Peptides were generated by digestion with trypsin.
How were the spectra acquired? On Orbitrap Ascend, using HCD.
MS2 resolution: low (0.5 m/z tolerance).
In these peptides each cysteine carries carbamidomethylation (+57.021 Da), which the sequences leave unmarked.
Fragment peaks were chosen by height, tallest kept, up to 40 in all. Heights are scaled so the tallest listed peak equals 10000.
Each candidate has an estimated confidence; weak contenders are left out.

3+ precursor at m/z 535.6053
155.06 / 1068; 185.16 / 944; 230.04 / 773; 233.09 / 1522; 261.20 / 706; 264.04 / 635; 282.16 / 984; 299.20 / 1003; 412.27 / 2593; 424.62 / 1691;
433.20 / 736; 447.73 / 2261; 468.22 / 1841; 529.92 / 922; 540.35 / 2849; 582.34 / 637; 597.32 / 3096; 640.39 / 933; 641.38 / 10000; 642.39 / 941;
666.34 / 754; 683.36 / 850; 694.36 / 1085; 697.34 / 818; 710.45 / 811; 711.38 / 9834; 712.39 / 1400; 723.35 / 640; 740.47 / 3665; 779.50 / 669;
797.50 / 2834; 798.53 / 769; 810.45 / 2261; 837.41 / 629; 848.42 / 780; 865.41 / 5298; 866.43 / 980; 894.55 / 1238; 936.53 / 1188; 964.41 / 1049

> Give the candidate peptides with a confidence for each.
R[Label:13C(6)15N(4)]DWENPGVTQLNR[Label:13C(6)15N(4)]
ID confidence: very strong
Also possible: none

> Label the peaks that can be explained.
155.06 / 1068 [none]; 185.16 / 944 [y1]; 230.04 / 773 [none]; 233.09 / 1522 [none]; 261.20 / 706 [none]; 264.04 / 635 [none]; 282.16 / 984 [b2]; 299.20 / 1003 [y2]; 412.27 / 2593 [y3]; 424.62 / 1691 [none];
433.20 / 736 [b7 2+]; 447.73 / 2261 [y8 2+]; 468.22 / 1841 [b3]; 529.92 / 922 [p-H2O 3+]; 540.35 / 2849 [y4]; 582.34 / 637 [none]; 597.32 / 3096 [b4 or b10 2+]; 640.39 / 933 [none]; 641.38 / 10000 [y5]; 642.39 / 941 [y5 13C];
666.34 / 754 [none]; 683.36 / 850 [a5]; 694.36 / 1085 [b5-NH3]; 697.34 / 818 [none]; 710.45 / 811 [none]; 711.38 / 9834 [b5]; 712.39 / 1400 [b5 13C]; 723.35 / 640 [y6-NH3]; 740.47 / 3665 [y6]; 779.50 / 669 [y7-H2O];
797.50 / 2834 [y7]; 798.53 / 769 [y7 13C]; 810.45 / 2261 [none]; 837.41 / 629 [a7]; 848.42 / 780 [b7-NH3]; 865.41 / 5298 [b7]; 866.43 / 980 [b7 13C]; 894.55 / 1238 [y8]; 936.53 / 1188 [none]; 964.41 / 1049 [b8]